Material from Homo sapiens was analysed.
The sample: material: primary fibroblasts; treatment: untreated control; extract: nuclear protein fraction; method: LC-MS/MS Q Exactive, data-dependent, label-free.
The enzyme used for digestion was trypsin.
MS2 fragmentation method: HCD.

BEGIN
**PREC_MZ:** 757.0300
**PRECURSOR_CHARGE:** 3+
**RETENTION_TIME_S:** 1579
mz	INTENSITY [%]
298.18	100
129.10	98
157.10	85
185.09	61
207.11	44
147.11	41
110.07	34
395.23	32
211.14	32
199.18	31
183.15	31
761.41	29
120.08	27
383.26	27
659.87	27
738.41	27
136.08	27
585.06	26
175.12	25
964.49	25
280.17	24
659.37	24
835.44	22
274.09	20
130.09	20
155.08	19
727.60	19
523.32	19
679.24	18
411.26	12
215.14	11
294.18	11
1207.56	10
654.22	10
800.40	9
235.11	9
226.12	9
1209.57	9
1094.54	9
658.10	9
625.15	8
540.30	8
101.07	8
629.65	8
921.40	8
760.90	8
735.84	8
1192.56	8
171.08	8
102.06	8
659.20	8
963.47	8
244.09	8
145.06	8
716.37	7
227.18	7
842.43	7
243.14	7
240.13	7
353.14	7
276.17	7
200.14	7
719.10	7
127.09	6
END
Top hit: SPLIESTANM[+15.9949]DNNQSQKTFK, probability 99%
PTMs: oxidation on M10
Precursor mass error: -0.5 ppm
Matched intensity: 50%
Bond coverage: 12 of 19
Protein match: Protein phosphatase 1 regulatory subunit 12A (PPP1R12A, O14974)
Location: 299-318
Organism: Homo sapiens
Neutral mass: 2268.068 Da
Stretches of unproven order: S1-P2, S6-A8, N9-M10, N12-Q14, S15-Q16
Annotation: 101.07: imm Q, 102.06: imm E, 120.08: imm F, 129.10: y1-H2O, 130.09: y1-NH3, 147.11: y1, 157.10: a2, 185.09: b2, 276.17: y2-H2O, 280.17: b3-H2O, 294.18: y2, 298.18: b3, 383.26: a4, 395.23: y3, 411.26: b4, 523.32: y4, 540.30: b5, 735.84: y12^2, 738.41: y6, 921.40: y16-NH3^2, 1094.54: y9, 1192.56: y10-NH3, 1209.57: y10